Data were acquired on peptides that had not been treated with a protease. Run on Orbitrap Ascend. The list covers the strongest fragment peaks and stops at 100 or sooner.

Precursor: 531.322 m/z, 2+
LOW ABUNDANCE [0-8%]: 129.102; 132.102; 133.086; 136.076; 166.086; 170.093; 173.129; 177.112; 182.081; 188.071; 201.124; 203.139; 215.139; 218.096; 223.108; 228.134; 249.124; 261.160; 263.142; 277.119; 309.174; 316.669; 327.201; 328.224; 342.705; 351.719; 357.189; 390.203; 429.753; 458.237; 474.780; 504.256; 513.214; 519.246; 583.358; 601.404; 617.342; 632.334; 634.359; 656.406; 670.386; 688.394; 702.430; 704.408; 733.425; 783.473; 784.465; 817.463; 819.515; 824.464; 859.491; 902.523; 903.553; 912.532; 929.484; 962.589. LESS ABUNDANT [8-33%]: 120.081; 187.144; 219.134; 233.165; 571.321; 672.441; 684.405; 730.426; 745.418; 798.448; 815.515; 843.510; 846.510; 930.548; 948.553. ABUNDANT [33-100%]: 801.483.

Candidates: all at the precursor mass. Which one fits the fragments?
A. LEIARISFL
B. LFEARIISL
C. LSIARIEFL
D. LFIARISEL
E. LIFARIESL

Candidate B: LFEARIISL. b and y ions matched to peaks: 7 for A, 14 for B, 6 for C, 7 for D and 7 for E.

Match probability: 99%
Fragment matches:
132.102: y1 +L
219.134: y2 +S
601.404: y5 +RII
672.441: y6 +A
801.483: y7 +E
948.553: y8 +F
474.780: y8^2
261.160: b2 +LF
390.203: b3 +E
617.342: b5 +AR
309.174: b5^2
730.426: b6 +I
843.510: b7 +I
930.548: b8 +S
201.124: y2-H2O
783.473: y7-H2O
912.532: b8-H2O
233.165: a2
702.430: a6
815.515: a7
249.124: internal FE-CO
277.119: internal FE
357.189: internal EAR
504.256: internal FEAR
120.081: Imm-F